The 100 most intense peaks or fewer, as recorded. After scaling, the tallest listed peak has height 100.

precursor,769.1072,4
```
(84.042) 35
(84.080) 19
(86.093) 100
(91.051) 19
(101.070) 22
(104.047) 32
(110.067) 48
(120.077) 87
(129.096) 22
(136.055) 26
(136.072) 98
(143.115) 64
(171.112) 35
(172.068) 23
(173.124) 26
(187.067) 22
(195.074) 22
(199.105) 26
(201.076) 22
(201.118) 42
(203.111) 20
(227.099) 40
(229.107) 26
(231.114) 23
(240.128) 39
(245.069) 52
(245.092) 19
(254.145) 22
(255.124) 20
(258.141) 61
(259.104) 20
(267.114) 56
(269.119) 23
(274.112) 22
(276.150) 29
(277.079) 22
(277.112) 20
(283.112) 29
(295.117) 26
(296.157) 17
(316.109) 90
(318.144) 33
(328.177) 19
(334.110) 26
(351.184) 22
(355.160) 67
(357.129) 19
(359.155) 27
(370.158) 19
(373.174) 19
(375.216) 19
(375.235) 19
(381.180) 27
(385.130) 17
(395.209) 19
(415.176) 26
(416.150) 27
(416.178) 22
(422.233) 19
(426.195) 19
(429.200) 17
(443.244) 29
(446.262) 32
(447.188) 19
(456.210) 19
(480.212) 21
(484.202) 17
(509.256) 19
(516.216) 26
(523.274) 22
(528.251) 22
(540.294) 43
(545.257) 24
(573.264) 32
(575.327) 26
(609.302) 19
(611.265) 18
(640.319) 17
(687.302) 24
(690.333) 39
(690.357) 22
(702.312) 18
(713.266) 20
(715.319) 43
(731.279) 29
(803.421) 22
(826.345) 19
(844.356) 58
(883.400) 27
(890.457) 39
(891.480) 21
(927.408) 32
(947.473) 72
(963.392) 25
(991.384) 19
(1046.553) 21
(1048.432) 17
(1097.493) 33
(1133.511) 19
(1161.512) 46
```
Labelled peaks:
| m/z | ion |
|---|---|
| 84.080 | imm. K-NH3 |
| 101.070 | imm. Q |
| 143.115 | a2 |
| 171.112 | b2 |
| 258.141 | y2-H2O |
| 276.150 | y2 |
| 318.144 | b3 |
| 446.262 | y4 |
| 447.188 | b4 |
| 690.333 | y6 |
| 803.421 | y7 |
| 890.457 | y8 |
| 947.473 | y9 |
| 1046.553 | y10 |
| 1097.493 | b10-CH4SO |
| 1161.512 | b10 |
Proposed sequence: GIM[Oxidation]EGEYDHLPEQAFYMVGSIDEAVEK [60%]; alternatively GIMEGEYDHLPEQAFYM[Oxidation]VGSIDEAVEK [25%]
The doubt is over which residue is modified.
From protein: ATP synthase subunit beta (atpD, A6TG36)
Organism: Klebsiella pneumoniae

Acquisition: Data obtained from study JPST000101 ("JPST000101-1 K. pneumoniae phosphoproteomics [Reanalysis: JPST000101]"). The sample under study is from Klebsiella pneumoniae. Experimental condition: extract: phosphopeptide enrichment. The protein sample was treated with trypsin for digestion. Spectrometer: TripleTOF 5600.